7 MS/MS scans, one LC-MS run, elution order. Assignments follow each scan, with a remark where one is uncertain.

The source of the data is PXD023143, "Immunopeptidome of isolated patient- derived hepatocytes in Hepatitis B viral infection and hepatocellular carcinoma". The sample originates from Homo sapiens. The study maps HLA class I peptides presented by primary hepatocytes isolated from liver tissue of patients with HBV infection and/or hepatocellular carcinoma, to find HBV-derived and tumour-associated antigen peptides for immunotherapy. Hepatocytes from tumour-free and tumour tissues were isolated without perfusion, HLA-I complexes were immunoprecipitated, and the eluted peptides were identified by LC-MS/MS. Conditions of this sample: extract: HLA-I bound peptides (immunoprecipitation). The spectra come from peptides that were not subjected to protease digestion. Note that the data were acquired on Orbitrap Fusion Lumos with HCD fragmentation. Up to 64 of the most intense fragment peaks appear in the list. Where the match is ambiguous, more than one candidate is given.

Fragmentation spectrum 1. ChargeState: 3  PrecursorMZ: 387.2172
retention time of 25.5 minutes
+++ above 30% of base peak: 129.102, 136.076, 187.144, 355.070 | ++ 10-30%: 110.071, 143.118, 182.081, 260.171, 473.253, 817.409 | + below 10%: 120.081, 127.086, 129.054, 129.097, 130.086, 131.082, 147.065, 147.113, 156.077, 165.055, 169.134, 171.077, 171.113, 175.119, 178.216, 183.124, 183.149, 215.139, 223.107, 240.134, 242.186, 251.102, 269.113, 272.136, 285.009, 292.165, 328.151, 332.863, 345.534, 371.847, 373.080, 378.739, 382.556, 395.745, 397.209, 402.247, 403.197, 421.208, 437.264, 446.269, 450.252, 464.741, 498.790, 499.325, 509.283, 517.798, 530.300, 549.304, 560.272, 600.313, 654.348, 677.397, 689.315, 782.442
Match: TLKKEYKSY
Reliability: near certain, 99%
Chemical formula: C54H86N12O16 | From protein: Ribosomal L1 domain-containing protein 1 (RSL1D1, O76021) | Measured neutral mass: 1158.630 Da
Peak assignments:
136.076  imm Y
187.144  a(2)
817.409  y(6)
182.081  y(1)
473.253  y(7)^2+
549.304  internal-KKEY
269.113  y(2)
397.209  y(3)
421.208  internal-KEY
560.272  y(4)
464.741  y(7)-NH3^2+
689.315  y(5)
215.139  b(2)
446.269  b(7)^2+
251.102  y(2)-H2O
437.264  b(7)-H2O^2+
403.197  internal-KEY-H2O
499.325  internal-LKKE

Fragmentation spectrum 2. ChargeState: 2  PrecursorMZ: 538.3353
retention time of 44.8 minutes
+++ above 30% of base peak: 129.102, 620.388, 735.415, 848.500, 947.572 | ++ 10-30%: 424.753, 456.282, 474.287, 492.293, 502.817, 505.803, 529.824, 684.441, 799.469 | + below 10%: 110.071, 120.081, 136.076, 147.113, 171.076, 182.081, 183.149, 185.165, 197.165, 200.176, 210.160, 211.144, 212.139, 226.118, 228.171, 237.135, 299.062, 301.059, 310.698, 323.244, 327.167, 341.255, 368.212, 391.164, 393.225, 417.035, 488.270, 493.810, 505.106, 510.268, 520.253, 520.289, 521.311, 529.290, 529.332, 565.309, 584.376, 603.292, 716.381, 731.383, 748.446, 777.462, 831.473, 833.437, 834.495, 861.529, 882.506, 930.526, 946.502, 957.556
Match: KVLDKVFRA
Reliability: near certain, 99%
Chemical formula: C50H86N14O12 | From protein: Transport and Golgi organization protein 1 homolog (MIA3, Q5JRA6) | Measured neutral mass: 1074.656 Da
Peak assignments:
848.500  y(7)
620.388  y(5)
735.415  y(6)
947.572  y(8)
529.824  p-NH3^2+
474.287  y(8)^2+
424.753  y(7)^2+
492.293  y(4)
456.282  b(4)
228.171  b(2)
393.225  y(3)
529.332  p-H2O^2+
341.255  b(3)
211.144  b(2)-NH3
493.810  b(8)^2+
120.081  imm F
310.698  y(5)^2+
584.376  b(5)
210.160  b(2)-H2O
323.244  b(3)-H2O
200.176  a(2)
368.212  y(6)^2+
831.473  y(7)-NH3

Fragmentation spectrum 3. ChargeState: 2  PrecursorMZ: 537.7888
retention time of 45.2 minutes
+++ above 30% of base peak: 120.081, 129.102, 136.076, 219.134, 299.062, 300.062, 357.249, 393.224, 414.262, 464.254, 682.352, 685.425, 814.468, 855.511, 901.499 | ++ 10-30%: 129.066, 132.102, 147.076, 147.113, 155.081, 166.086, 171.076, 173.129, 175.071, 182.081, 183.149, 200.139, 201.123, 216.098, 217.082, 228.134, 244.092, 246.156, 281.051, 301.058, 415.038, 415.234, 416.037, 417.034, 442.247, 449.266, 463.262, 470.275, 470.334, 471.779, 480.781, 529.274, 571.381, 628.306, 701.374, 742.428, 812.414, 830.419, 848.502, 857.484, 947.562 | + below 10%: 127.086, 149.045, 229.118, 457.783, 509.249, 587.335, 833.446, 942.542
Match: RIAEPDARF
Reliability: likely, 80%
Measured neutral mass: 1073.563 Da
Peak assignments:
682.352  b(6)
393.224  y(3)
120.081  imm F
529.274  p-NH3^2+
470.275  b(4)
166.086  y(1)

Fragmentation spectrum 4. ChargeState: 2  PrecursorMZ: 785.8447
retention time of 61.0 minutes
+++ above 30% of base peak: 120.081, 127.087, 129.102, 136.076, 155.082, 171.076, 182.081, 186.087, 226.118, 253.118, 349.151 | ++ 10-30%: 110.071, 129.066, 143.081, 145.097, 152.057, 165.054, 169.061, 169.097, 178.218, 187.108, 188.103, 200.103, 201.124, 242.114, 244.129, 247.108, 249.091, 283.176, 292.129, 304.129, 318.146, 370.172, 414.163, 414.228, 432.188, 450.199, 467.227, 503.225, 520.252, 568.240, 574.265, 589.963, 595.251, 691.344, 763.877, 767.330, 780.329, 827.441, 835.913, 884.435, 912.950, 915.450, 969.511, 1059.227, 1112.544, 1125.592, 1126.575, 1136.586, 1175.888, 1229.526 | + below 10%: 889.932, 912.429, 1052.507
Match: GQYTYGQGTYGAAAY
Reliability: very likely, 90%
Chemical formula: C71H95N17O24 | From protein: Probable ATP-dependent RNA helicase DDX17 (DDX17, Q92841) | Measured neutral mass: 1569.675 Da
Peak assignments:
182.081  y(1)
136.076  imm Y
186.087  b(2)
253.118  y(2)
349.151  b(3)
169.061  b(2)-NH3
450.199  b(4)
432.188  b(4)-H2O
1229.526  b(12)-H2O
780.329  b(7)-H2O
292.129  internal-YGA
595.251  b(5)-H2O
200.103  internal-GAA

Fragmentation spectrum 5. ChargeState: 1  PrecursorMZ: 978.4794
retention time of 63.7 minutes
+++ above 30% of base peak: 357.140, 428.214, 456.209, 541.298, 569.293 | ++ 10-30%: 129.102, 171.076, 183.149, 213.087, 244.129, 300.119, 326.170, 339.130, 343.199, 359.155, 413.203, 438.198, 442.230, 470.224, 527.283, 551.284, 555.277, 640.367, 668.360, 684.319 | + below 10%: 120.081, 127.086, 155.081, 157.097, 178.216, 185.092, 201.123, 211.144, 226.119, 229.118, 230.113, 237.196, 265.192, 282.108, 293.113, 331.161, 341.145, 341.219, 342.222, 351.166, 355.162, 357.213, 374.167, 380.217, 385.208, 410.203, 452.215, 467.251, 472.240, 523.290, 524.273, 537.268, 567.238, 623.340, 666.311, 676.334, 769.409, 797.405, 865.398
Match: PDSGVVEYL
Reliability: very likely, 85%
Other contenders: LPDSGVVEY (long shot, 5%)
Chemical formula: C44H67N9O16 | Measured neutral mass: 977.472 Da
Peak assignments (best match):
456.209  b(5)
428.214  a(5)
357.140  b(4)
555.277  b(6)
300.119  b(3)
213.087  b(2)
244.129  internal-SGV
339.130  b(4)-H2O
527.283  a(6)
438.198  b(5)-H2O
684.319  b(7)
343.199  internal-SGVV
359.155  internal-DSGV
226.119  internal-SGV-H2O
385.208  internal-GVVE
537.268  b(6)-H2O
666.311  b(7)-H2O
185.092  a(2)

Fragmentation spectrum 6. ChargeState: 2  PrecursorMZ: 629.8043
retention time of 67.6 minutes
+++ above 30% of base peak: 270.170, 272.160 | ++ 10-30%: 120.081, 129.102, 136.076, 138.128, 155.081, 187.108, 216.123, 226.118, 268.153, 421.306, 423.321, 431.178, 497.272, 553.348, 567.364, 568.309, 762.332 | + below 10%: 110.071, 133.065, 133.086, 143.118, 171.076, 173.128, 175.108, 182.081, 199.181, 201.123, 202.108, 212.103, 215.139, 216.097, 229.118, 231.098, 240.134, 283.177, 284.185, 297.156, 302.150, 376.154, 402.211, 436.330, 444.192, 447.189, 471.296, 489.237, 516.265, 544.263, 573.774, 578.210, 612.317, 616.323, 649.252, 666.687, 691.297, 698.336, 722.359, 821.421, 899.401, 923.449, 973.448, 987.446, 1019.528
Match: SDIDLM(ox)APQPGV
Reliability: near certain, 99%
Chemical formula: C53H87N13O20S | From protein: Mitochondrial import receptor subunit TOM6 homolog (TOMM6, Q96B49) | Measured neutral mass: 1257.594 Da
Peak assignments:
272.160  y(3)
762.332  b(7)
568.309  y(6)
497.272  y(5)
431.178  b(4)
691.297  b(6)
444.192  internal-M(ox)APQ
698.336  b(7)-CH4SO
297.156  internal-APQ
923.449  b(9)-CH4SO
376.154  internal-DLM(ox)
175.108  y(2)
516.265  a(5)
544.263  b(5)
489.237  internal-IDLM(ox)
447.189  internal-DLM(ox)A
987.446  b(9)

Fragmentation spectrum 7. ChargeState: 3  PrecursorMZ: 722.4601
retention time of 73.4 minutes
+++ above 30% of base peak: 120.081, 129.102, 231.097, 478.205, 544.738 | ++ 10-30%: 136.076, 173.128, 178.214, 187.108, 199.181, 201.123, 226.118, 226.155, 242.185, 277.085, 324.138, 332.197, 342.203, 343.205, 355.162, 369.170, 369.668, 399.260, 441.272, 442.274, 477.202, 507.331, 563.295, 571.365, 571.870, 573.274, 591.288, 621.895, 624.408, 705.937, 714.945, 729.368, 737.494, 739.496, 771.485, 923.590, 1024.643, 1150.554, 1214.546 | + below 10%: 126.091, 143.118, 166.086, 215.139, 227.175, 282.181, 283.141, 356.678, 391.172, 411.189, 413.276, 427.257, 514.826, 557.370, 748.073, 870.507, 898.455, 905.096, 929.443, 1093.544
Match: SLIKKGKATTITSVLPKPALV
Reliability: very likely, 90%
Chemical formula: C100H181N25O27 | From protein: Carbamoyl-phosphate synthase [ammonia], mitochondrial (CPS1, P31327) | Measured neutral mass: 2164.358 Da
Peak assignments:
624.408  y(6)
714.945  b(14)^2+
705.937  y(14)^2+
173.128  a(2)
1024.643  y(10)
737.494  y(7)
621.895  b(12)^2+
201.123  b(2)
571.870  b(11)^2+ iso1
399.260  y(4)
571.365  b(11)^2+
923.590  y(9)
771.485  b(15)^2+
514.826  b(10)^2+